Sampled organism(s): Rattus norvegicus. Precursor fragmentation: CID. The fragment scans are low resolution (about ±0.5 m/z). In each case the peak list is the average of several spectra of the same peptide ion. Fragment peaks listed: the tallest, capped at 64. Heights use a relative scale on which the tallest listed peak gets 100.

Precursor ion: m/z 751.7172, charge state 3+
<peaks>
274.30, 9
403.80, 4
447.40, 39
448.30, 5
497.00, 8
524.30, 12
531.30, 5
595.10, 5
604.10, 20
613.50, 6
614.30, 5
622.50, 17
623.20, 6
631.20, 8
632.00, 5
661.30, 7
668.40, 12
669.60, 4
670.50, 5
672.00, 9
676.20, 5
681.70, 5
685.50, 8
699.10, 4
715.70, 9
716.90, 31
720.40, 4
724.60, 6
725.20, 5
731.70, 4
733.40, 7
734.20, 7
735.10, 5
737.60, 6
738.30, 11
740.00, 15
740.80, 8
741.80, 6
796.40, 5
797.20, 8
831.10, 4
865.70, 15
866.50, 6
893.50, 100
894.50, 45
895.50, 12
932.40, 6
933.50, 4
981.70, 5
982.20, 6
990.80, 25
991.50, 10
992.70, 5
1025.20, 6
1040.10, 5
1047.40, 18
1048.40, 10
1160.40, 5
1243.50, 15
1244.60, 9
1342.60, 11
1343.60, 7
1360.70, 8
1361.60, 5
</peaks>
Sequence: Q[Gln->pyro-Glu]VQNAHTGLDLTVPQHQEVR
Posterior probability: 0.99
Other contenders: none found
Mods: cyclisation to pyroglutamate on Q1 | Formula: C96H153N31O32 | Matched intensity: 58% | Bonds covered: 11 of 19
Fragment assignments:
- y2, 274.30
- y7^2, 447.40
- y8^2, 497.00
- b5 or b10^2, 524.30
- y4, 531.30
- y10^2, 604.10
- b12-H2O^2, 622.50
- b6, 661.30
- y5, 668.40
- y5 isotope, 669.60
- b13-H2O^2, 672.00
- b14-H2O^2, 720.40
- y6, 796.40
- y14^2, 797.20
- y15^2, 865.70
- y7, 893.50
- y7 isotope, 894.50
- b9, 932.40
- b9 isotope, 933.50
- b18^2, 990.80
- b19^2, 1040.10
- b10, 1047.40
- b10 isotope, 1048.40
- b13, 1360.70
- b13 isotope, 1361.60